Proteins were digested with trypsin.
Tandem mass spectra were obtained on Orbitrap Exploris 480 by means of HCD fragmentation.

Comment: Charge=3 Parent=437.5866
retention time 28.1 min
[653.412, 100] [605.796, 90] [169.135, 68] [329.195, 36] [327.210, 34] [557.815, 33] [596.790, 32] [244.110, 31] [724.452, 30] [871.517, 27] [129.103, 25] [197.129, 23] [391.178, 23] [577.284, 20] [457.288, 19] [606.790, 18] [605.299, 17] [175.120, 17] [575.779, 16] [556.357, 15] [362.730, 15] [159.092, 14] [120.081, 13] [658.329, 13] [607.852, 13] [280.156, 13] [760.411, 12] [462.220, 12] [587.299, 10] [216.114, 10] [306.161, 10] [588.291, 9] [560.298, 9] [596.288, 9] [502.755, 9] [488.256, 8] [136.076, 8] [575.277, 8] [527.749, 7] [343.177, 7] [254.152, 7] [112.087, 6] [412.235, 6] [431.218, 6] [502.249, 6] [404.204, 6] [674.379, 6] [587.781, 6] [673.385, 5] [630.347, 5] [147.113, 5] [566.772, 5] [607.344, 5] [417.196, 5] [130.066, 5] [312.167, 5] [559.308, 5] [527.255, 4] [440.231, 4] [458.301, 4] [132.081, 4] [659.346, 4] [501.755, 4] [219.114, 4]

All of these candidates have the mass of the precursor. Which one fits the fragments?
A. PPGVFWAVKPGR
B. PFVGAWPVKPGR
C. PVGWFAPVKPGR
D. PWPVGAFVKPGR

C, i.e. PVGWFAPVKPGR. b and y ions matched: 5 for A, 8 for B, 16 for C and 5 for D.

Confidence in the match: confident, 99%
Interpreted peaks:
mz,ion
112.087,imm. R-NH3
120.081,imm. F
159.092,imm. W
169.135,a2
175.120,y1
197.129,b2
216.114,int GW-CO
219.114,int FA
244.110,int GW
254.152,b3
312.167,y3-NH3
327.210,y6++
329.195,y3
343.177,int VGW
362.730,y7++
391.178,int GWF
412.235,a4
440.231,b4
457.288,y4
502.249,int WFAP
556.357,y5
557.815,y10++
559.308,a5
560.298,b11-NH3++
587.299,b5
607.344,y11++
653.412,y6
658.329,b6
724.452,y7
871.517,y8